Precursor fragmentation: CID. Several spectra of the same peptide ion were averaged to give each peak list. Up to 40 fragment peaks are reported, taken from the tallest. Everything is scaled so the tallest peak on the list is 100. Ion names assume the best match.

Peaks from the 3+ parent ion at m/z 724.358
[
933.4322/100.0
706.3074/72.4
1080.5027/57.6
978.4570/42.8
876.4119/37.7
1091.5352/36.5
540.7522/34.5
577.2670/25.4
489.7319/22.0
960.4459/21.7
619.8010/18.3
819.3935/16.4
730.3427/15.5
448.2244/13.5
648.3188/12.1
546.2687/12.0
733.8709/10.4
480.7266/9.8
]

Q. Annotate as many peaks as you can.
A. 448.2244 y3+, 577.2670 y4+, 706.3074 y5+, 819.3935 y6+, 876.4119 y7+, 933.4322 y8+, 1080.5027 y9+, 540.7522 y9++, 730.3427 b7+, 978.4570 b9+, 489.7319 b9++, 1091.5352 b10+, 546.2687 b10++, 619.8010 b11++, 648.3188 b12++, 960.4459 b9-H2O+, 480.7266 b9-H2O++

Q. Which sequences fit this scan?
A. {"KNPFGGEFTIFGGLEEC[Carbamidomethyl]IR": 0.99}

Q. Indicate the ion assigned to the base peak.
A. Peak at m/z 933.4322, assigned y8+: the last 8 residues (GGLEECIR), charge 1+.